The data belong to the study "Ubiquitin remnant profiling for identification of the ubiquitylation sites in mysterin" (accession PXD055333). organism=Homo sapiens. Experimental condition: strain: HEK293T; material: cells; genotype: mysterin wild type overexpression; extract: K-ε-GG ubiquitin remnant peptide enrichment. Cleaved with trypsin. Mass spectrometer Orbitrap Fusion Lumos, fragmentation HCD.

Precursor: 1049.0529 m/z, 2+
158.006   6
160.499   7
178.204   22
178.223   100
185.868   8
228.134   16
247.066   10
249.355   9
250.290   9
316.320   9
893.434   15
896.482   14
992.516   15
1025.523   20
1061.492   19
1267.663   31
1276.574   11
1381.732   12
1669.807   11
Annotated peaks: y8 = 896.482, y9 +E = 1025.523, y10 +K[+114.0429] = 1267.663, y17(2+) = 992.516, b2 +LN = 228.134
Hits:
1. LNLGGDFIK[+114.0429]ESTATTFLR (prob. 90%)
Formula: C93H149N25O30 | Theoretical neutral mass: 2096.0902 Da | Error: +0.5 ppm | From protein: Protein YIPF4 (YIPF4, Q9BSR8) | Organism: Homo sapiens | Order not shown by the fragments: L3-I8, S11-R18